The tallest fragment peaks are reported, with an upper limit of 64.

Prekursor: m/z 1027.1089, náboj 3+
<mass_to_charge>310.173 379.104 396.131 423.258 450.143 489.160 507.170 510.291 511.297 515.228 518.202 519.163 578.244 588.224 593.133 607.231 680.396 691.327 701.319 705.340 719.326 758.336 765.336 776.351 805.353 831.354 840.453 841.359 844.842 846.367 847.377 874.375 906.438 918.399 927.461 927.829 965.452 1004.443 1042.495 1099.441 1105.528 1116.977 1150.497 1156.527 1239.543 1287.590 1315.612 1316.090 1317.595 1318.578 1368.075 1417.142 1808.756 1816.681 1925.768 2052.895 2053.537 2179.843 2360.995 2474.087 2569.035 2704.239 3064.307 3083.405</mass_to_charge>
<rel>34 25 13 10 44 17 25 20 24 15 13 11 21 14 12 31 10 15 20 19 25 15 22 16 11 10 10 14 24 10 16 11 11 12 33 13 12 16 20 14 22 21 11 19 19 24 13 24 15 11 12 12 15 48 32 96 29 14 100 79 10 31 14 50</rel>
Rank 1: SC(cam)MAGVLGAKEGETC(cam)GAEDNDSC(cam)GISLYK
Probability: 99%
Chemical formula: C123H199N35O49S4; Precursor mass error: +0.3 ppm; Matched intensity: 45%; Bonds covered: 16 of 28; Protein match: Fibulin-2 (FBLN2, P98095); Protein positions: 488-516; Taxon: Homo sapiens; Observed mass: 3078.305 Da; Residues whose order the peaks leave open: S1-M3, K10-T14, C15-E18, S22-C23, G24-I25, Y28-K29
Fragment annotation: 2360.995: y22 | 2474.087: y23 | 450.143: b4 | 310.173: y2 | 927.461: y8 | 379.104: b3 | 719.326: b7 | 507.170: b5 | 844.842: y15++ | 1116.977: y20++ | 701.319: b7-H2O | 510.291: y4 | 1042.495: y9 | 1156.527: y10 | 489.160: b5-H2O | 776.351: b8 | 847.377: b9 | 758.336: b8-H2O | 691.327: a7 | 1808.756: b18 | 588.224: b6-H2O | 1315.612: y25++ | 680.396: y6 | 831.354: b17-H2O++ | 423.258: y3

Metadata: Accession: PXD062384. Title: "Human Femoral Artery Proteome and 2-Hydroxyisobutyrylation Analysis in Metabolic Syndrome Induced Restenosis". The analysed material came from Homo sapiens. Protease: trypsin. The mass spectrometer used for acquisition was timsTOF Pro. Multiply charged fragments may be listed at their singly charged m/z, since the data were charge-deconvoluted.